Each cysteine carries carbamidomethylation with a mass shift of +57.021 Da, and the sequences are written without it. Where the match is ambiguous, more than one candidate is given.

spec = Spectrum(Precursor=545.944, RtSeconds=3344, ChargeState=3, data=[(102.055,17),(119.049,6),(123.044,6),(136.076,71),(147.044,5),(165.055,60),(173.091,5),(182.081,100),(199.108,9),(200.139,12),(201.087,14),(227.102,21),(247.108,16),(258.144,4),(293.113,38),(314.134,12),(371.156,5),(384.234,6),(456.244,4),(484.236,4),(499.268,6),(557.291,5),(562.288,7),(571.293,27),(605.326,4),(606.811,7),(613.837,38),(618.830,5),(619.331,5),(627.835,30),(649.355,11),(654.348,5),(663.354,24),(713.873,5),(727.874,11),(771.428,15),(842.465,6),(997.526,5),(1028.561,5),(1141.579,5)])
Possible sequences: {"NLRKMGAPESGLAEY": "99%"}
Modified residues: none; Chemical formula: C70H114N20O23S; Matched intensity: 72%; Bonds covered: 7 of 14; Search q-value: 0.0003; Residues the ladder does not order: N1-R3, K4-A7, P8-E9, S10-G11
Labelled peaks:
| m/z | ion |
|---|---|
| 102.055 | immonium E |
| 136.076 | immonium Y |
| 173.091 | internal AE-CO |
| 182.081 | y1 |
| 199.108 | internal PE-CO |
| 200.139 | a2 |
| 201.087 | internal AE |
| 227.102 | internal PE |
| 258.144 | internal SGL |
| 293.113 | y2-H2O |
| 314.134 | internal PES |
| 371.156 | internal PESG |
| 384.234 | b3 |
| 499.268 | b9 2+ |
| 562.288 | b11-H2O 2+ |
| 571.293 | b11 2+ |
| 618.830 | b12-H2O 2+ |
| 619.331 | b12-H2O 2+ isotope |
| 627.835 | b12 2+ |
| 654.348 | b13-H2O 2+ |
| 663.354 | b13 2+ |
| 727.874 | b14 2+ |
| 771.428 | b7 |
| 997.526 | b9 |
| 1141.579 | b11 |

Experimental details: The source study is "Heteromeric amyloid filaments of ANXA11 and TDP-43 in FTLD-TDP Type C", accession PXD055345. The biological source of the sample is Homo sapiens. Sample details: material: prefrontal cortex, sarkosyl-insoluble filament extract; clinical group: FTLD-TDP type C; extract: sarkosyl-insoluble, chymotrypsin digest; fraction: 5. Proteins were subjected to digestion with chymotrypsin. Which instrument and fragmentation? Q Exactive Plus and HCD.